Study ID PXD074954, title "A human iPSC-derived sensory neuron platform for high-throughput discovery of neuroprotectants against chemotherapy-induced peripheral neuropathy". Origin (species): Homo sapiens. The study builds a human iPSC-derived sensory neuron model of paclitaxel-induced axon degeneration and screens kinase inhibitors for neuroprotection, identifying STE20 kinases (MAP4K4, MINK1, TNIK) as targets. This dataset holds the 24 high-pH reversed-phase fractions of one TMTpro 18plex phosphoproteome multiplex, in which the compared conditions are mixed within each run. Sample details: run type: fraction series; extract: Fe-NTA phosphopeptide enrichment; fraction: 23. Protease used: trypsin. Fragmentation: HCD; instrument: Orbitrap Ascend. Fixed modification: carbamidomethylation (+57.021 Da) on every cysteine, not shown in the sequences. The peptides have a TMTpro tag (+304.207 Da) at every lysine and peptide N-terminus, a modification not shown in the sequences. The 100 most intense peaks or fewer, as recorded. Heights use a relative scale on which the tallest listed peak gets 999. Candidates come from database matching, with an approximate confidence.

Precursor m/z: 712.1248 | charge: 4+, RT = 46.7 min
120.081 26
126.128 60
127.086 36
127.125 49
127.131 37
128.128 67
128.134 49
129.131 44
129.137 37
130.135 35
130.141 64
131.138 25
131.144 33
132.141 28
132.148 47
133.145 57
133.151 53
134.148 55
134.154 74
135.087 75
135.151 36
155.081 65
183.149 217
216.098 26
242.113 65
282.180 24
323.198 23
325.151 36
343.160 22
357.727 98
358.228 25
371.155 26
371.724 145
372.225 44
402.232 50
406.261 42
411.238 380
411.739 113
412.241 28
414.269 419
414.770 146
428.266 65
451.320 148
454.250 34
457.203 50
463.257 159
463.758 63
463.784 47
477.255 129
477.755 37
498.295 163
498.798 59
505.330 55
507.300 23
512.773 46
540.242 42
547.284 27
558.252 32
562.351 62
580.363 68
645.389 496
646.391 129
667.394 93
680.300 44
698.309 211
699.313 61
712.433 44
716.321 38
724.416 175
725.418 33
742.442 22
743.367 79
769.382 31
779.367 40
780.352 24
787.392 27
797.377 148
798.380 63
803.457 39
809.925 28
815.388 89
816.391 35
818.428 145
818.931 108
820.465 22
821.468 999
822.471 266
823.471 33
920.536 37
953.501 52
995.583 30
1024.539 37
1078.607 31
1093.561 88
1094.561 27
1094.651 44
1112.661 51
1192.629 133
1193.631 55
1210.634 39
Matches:
1. TVGT[Phospho]PIASVPGSTNTGTVPGSEK [almost certain, 99%]
Molecular formula: C107[13C]14H204N27[15N]4O44P
Monoisotopic mass: 2844.4767 Da
Intensity explained: 63%
Cleavages seen: 14 of 22
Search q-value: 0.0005
Source protein: 26S proteasome non-ATPase regulatory subunit 1 (PSMD1, Q99460)
Residues: 270-292
Taxon: Homo sapiens
Measured neutral mass: 2844.470 Da
Order not shown by the fragments: P5-I6, S8-V9, P10-T15, G16-T17
Assigned peaks: y5 (821.47) | b4-H3PO4 (645.39) | y5++ (411.24) | y5 isotope (822.47) | y4 (724.42) | y1 (451.32) | y14++ (818.43) | b9-H2O (1192.63) | b4-H3PO4 isotope (646.39) | y5++ isotope (411.74) | y14++ isotope (818.93) | y3 (667.39) | b8-H2O (1093.56) | b4 (743.37) | reporter (134.15) | y2 (580.36) | reporter (128.13) | int. PGS (242.11) | int. PG (155.08) | reporter (130.14) | b3 (562.35) | reporter (126.13) | reporter (133.15) | reporter (134.15) | b2 (505.33) | b9-H2O isotope (1193.63) | reporter (133.15) | b6 (953.50) | b9-H3PO4 (1112.66) | y5-H2O++ (402.23) | int. PGSTN (457.20) | reporter (128.13) | reporter (127.13) | reporter (132.15) | reporter (129.13) | b1 (406.26) | y5-H2O (803.46) | b9 (1210.63) | reporter (127.13) | b7 (1024.54) | y6 (920.54) | reporter (129.14) | int. PG-CO (127.09) | reporter (135.15) | reporter (130.14) | y4 isotope (725.42) | y5 2nd isotope (823.47) | reporter (131.14) | int. PGSTNT (558.25) | y8 (1078.61) | reporter (132.14) | y5++ 2nd isotope (412.24) | b8-H2O isotope (1094.56) | int. PGSE (371.16) | int. TN (216.10) | reporter (131.14) | int. PIA (282.18) | b5-H3PO4 (742.44) | int. PGST (343.16)